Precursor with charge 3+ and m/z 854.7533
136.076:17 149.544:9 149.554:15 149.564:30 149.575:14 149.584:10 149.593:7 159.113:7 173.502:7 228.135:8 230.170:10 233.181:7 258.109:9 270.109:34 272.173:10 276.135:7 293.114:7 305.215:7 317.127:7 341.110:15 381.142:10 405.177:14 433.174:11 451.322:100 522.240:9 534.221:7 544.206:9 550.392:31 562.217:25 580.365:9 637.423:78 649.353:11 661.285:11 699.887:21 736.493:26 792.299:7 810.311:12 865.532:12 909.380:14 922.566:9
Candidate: DGSC(cam)GVAYVVQEPGDYEVSVK(tmtpro)
Match confidence: fairly high, 90%
Modifications: carbamidomethylation on C4 and a TMTpro tag on K21
Mass error: +3.9 ppm
Neutral mass: 2561.238 Da
Order not fixed by the main ion series: D1-Y8, V10-E12, P13-Y16
Explained peaks: Y immonium (136.076); internal-VQ (228.135); internal-QE (258.109); internal-PGD (270.109); internal-YE (293.114); tag ion (305.215); internal-C(cam)GV (317.127); internal-PGDY (433.174); y1 (451.322); y2 (550.392); internal-PGDYE (562.217); y3 (637.423); y9²⁺ (649.353); internal-PGDYEV (661.285); y4 (736.493); b8-H2O (792.299); b8 (810.311); y5 (865.532); b9 (909.380)

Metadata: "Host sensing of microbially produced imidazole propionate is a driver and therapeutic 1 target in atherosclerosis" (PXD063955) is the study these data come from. organism=Mus musculus. Protein digestion was performed with trypsin. The spectra come from Orbitrap Fusion, and fragmentation was by HCD.